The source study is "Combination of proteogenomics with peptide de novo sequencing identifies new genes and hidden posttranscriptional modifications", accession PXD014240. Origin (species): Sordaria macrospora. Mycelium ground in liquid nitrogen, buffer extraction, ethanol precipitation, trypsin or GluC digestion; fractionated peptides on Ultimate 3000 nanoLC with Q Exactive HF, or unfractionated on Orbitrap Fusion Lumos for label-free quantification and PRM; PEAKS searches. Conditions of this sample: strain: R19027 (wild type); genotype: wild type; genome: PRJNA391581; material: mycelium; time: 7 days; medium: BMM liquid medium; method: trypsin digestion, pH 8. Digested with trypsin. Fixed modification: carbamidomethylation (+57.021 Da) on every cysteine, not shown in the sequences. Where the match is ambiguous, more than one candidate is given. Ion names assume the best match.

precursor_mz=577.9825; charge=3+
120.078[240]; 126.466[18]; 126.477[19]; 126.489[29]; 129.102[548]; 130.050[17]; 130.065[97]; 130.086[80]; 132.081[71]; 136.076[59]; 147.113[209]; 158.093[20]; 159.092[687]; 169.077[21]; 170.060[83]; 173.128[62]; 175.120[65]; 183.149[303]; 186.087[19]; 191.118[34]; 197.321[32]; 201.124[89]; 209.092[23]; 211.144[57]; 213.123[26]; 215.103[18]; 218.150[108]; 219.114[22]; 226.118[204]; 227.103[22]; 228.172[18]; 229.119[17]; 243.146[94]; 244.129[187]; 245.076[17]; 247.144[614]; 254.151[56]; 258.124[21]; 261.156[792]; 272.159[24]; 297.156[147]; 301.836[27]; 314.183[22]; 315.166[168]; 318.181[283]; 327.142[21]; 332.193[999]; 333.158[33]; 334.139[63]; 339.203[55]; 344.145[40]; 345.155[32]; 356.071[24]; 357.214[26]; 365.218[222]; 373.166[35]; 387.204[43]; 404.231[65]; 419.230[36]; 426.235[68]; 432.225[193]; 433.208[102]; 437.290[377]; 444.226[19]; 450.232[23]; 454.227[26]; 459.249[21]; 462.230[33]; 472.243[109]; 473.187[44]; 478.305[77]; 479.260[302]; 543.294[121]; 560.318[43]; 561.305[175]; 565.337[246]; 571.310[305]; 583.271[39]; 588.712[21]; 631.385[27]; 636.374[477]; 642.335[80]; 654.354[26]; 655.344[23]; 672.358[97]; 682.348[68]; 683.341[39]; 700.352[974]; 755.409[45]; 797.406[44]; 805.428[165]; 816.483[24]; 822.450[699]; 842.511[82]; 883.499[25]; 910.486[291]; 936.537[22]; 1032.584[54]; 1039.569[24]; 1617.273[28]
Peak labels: 129.10 y1-18 | 130.09 y1-17 | 147.11 y1 | 159.09 immonium W | 201.12 y2-17 | 211.14 b2-17 | 218.15 y2 | 228.17 b2 | 254.15 internal ASL-18 | 272.16 internal ASL | 339.20 b3-18 | 344.15 internal VED | 345.16 internal WAS | 357.21 b3 | 365.22 y3 | 419.23 internal ASLF | 454.23 b4-18 | 459.25 y12^3+ | 472.24 b4 | 473.19 internal EDVE | 478.31 y4 | 565.34 y5 | 571.31 b5 | 636.37 y6 | 672.36 a6 | 682.35 b6-18 | 700.35 b6 | 797.41 b7 | 805.43 y7-17 | 822.45 y7 | 910.49 b8 | 1032.58 y9
Proposed peptides: {"KVEDVEPIWASLFAK": "99%"}
PTMs: none
Elemental formula: C82H126N18O23
Theoretical neutral mass: 1730.9243 Da
Backbone bonds with an ion: 13 of 14
From protein: Large ribosomal subunit protein P1 (SMACR_05520, A0A8S8ZTY9)
Residues: 35-49
Protein's organism: Sordaria macrospora
Order not fixed by the main ion series: K1-V2